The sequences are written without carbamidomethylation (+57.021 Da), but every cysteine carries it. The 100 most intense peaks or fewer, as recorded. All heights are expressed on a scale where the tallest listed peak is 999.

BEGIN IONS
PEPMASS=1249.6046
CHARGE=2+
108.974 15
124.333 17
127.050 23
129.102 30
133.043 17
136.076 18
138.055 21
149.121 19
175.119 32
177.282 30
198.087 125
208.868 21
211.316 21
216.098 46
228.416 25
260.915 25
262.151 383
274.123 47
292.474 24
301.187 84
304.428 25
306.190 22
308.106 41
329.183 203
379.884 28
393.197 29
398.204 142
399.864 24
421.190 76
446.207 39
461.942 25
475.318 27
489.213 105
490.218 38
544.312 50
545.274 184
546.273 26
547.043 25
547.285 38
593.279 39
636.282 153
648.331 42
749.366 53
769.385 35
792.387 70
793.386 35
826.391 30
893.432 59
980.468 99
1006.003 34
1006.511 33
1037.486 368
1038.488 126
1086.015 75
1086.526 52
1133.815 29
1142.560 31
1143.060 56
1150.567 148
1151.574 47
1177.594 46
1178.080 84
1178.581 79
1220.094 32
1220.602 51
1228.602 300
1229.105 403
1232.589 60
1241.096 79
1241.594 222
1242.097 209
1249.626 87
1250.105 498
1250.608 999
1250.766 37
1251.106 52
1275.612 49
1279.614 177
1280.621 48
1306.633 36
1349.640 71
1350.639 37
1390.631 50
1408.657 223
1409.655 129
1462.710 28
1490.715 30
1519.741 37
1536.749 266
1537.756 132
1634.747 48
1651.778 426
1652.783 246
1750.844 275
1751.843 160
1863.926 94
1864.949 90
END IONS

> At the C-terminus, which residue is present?
R, arginine.

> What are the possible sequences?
{"[+42.0106]-TAICFLVDKEEIGSTGSTGLDSR": 0.99}

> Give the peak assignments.
175.119 y1
262.151 y2
547.285 y5
648.331 y6
792.387 y8
893.432 y9
980.468 y10
1037.486 y11
1150.567 y12
1279.614 y13
1408.657 y14
1536.749 y15
1651.778 y16
826.391 y16^2+
1750.844 y17
1863.926 y18
1006.003 y19^2+
1086.015 y20^2+
1142.560 y21^2+
1178.080 y22^2+
1634.747 y16-NH3
1241.096 precursor-NH3^2+
274.123 internal IC
308.106 internal CF
421.190 internal ICF
133.043 immonium C(cam)
793.386 y8 M+1
1006.511 y19^2+ M+1
1038.488 y11 M+1
1086.526 y20^2+ M+1
1143.060 y21^2+ M+1
1151.574 y12 M+1
1178.581 y22^2+ M+1
1241.594 precursor-NH3^2+ M+1
1242.097 precursor-NH3^2+ M+2
1280.621 y13 M+1
1409.655 y14 M+1
1537.756 y15 M+1
1652.783 y16 M+1
1751.843 y17 M+1
1864.949 y18 M+1

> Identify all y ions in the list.
y1, y2, y5, y6, y8, y9, y10, y11, y12, y13, y14, y15, y16, y17, y18, y19, y20, y21 and y22.

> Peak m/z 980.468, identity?
You are looking at y10 at m/z 980.468, which corresponds to the last 10 residues (STGSTGLDSR), charge 1+.